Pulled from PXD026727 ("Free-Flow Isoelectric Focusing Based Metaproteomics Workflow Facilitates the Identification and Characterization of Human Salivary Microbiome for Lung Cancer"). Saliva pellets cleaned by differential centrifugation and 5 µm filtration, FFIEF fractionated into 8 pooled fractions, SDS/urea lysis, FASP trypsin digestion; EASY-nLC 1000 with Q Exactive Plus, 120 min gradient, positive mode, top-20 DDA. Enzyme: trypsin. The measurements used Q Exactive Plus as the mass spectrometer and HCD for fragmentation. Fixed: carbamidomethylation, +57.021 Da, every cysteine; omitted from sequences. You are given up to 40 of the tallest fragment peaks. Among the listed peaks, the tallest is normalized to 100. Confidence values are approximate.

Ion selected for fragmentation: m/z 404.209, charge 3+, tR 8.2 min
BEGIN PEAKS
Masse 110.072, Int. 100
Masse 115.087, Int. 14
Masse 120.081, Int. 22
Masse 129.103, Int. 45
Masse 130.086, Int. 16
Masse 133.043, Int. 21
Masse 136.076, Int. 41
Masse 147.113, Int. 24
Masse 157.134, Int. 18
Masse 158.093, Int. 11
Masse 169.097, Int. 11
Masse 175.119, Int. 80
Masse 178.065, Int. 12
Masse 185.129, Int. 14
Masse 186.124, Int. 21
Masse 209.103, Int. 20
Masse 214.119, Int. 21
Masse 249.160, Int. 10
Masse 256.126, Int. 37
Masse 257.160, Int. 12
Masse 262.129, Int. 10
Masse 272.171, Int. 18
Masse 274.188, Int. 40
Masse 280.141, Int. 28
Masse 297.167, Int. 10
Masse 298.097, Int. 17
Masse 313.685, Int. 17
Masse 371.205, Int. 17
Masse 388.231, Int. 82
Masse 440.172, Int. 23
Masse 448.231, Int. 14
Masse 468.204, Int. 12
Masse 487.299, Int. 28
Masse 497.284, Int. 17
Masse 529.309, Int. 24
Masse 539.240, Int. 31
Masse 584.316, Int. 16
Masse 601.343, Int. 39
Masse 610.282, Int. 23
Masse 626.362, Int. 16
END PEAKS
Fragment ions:
175.119 y1 +R
274.188 y2 +V
388.231 y3 +N
487.299 y4 +V
601.343 y5 +N
280.141 b3 +AAH
440.172 b4 +C
539.240 b5 +V
610.282 b6 +A
158.093 y1-NH3
257.160 y2-NH3
371.205 y3-NH3
584.316 y5-NH3
262.129 b3-H2O
115.087 a2
186.124 int NV-CO
209.103 int AH
214.119 int NV
298.097 int HC
468.204 int AHCV
110.072 immonium H
133.043 immonium C(cam)
Likeliest peptide: AAHCVANVNVR
Estimated probability: 99%
PTMs: only the fixed ones | Explained intensity: 64% | Bonds covered: 8 of 10 | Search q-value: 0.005 | Precursor neutral mass: 1209.605 Da | Cleavage: one end was not made by the enzyme